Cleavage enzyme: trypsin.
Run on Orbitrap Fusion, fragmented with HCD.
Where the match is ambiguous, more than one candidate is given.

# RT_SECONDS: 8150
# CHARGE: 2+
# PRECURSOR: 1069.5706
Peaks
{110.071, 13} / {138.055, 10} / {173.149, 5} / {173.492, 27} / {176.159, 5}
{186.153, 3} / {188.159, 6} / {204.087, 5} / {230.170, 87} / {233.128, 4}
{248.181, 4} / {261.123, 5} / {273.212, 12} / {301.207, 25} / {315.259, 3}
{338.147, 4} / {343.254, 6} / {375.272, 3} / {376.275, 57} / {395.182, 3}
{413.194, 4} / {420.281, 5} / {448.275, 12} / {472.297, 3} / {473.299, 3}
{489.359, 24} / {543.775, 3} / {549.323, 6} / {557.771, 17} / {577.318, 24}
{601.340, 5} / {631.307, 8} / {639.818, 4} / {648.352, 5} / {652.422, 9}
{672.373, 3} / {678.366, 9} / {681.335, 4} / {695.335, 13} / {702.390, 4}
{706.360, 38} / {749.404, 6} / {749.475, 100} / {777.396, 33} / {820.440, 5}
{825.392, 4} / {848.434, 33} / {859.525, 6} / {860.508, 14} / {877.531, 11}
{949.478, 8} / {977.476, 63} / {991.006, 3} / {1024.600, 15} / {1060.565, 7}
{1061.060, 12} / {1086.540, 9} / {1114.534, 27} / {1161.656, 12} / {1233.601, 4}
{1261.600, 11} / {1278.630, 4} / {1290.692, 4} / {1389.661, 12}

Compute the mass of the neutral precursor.
The expression (m/z − 1.00728) × 2 evaluates to 2137.127 Da.

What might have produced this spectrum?
(tmt)-AFEEAAEHFQPYIK(tmt) [99%]

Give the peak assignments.
376.275 is y1; 489.359 is y2; 652.422 is y3; 749.475 is y4; 877.531 is y5; 1024.600 is y6; 1161.656 is y7; 1290.692 is y8; 301.207 is b1; 448.275 is b2; 577.318 is b3; 706.360 is b4; 777.396 is b5; 848.434 is b6; 977.476 is b7; 1114.534 is b8; 557.771 is b8++; 1261.600 is b9; 631.307 is b9++; 1389.661 is b10; 695.335 is b10++; 825.392 is b12++; 860.508 is y5-NH3; 672.373 is y9-H2O++; 273.212 is a1; 420.281 is a2; 549.323 is a3; 678.366 is a4; 749.404 is a5; 820.440 is a6; 949.478 is a7; 1086.540 is a8; 1233.601 is a9; 1060.565 is prec-H2O++; 1061.060 is prec-NH3++; 233.128 is internal PY-CO; 261.123 is internal PY; 338.147 is internal AEH; 413.194 is internal HFQ; 110.071 is immonium H; 230.170 is tag ion

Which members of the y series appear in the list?
y1, y2, y3, y4, y5, y6, y7 and y8.

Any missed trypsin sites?
Count: 0.